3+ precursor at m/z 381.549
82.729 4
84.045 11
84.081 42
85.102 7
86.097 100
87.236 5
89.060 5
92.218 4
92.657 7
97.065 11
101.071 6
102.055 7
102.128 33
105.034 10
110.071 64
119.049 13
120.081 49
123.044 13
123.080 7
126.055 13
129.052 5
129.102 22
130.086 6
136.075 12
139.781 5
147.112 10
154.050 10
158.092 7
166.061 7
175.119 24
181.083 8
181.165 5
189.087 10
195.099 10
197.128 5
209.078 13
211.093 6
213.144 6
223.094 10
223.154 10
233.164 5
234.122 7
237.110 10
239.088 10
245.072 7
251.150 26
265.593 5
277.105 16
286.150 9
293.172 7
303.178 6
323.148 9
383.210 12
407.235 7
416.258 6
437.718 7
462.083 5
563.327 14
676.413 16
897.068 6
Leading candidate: SEIHLFLQR
Conf.: 0.99
PTMs: none; Molecular formula: C52H83N15O14; Share of listed intensity explained: 42%; Backbone bonds with an ion: 6 of 8; Organism: Homo sapiens; Observed mass: 1141.625 Da
Assignments: 84.045 imm. E-18 | 86.097 imm. L/I | 101.071 imm. Q | 102.055 imm. E | 110.071 imm. H | 120.081 imm. F | 158.092 y1-17 | 175.119 y1 | 189.087 a2 | 286.150 y2-17 | 303.178 y2 | 407.235 y6^2 | 416.258 y3 | 563.327 y4 | 676.413 y5

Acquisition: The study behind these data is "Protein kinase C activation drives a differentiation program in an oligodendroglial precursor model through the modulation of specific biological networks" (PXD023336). The sample under study is from Homo sapiens. Sample conditions: strain: MO3.13 oligodendroglial cell line; material: cells; treatment: untreated control; medium: DMEM high glucose with 10% FBS. The enzyme used for digestion was trypsin. Setup: Q Exactive, HCD.